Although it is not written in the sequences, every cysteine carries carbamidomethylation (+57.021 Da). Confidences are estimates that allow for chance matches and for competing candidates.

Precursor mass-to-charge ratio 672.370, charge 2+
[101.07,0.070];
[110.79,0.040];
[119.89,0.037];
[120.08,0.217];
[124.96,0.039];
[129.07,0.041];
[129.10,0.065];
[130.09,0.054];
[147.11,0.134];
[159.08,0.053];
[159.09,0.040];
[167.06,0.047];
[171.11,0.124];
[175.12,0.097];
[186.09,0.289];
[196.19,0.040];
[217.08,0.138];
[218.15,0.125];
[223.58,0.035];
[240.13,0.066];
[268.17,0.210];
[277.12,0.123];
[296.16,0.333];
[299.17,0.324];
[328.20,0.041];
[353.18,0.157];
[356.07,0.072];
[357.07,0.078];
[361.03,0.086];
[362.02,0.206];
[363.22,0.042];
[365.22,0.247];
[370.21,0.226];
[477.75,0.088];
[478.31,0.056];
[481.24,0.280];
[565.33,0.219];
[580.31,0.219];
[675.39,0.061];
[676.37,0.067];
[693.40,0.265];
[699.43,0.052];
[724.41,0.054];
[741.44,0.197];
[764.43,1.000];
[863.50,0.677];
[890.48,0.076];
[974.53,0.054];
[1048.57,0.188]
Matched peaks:
y1	147.11
y2	218.15
y3	365.22
y4	478.31
y5	565.33
y6	693.40
y7	764.43
y8	863.50
y10	1048.57
b3	296.16
b4	353.18
b5	481.24
b6	580.31
y1-H2O	129.10
y1-NH3	130.09
y6-H2O	675.39
y6-NH3	676.37
y9-NH3	974.53
a3	268.17
int IG	171.11
int GQ	186.09
int IGQ	299.17
int AIGQ	370.21
imm. Q	101.07
imm. F	120.08
Sequences that fit:
1. (pyro)-QAIGQVAQSLFAK: confident
Modifications: cyclisation to pyroglutamate on the N-terminus
Chemical formula: C61H98N16O18
Calculated mass: 1342.7245 Da
Intensity explained: 76%
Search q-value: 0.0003
Protein match: Arginine deiminase (arcA, P13981)
Location: 247-259
Taxon: Pseudomonas aeruginosa

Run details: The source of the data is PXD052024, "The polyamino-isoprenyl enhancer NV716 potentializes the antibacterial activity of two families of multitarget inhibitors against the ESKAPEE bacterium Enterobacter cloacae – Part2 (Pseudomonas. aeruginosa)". Material from Pseudomonas aeruginosa BWHPSA046 was analysed. The enzyme used for digestion was trypsin. Spectrometer: Q Exactive Plus. These are deconvoluted peaks, so an ion of higher charge, the precursor included, can appear at its 1+ m/z.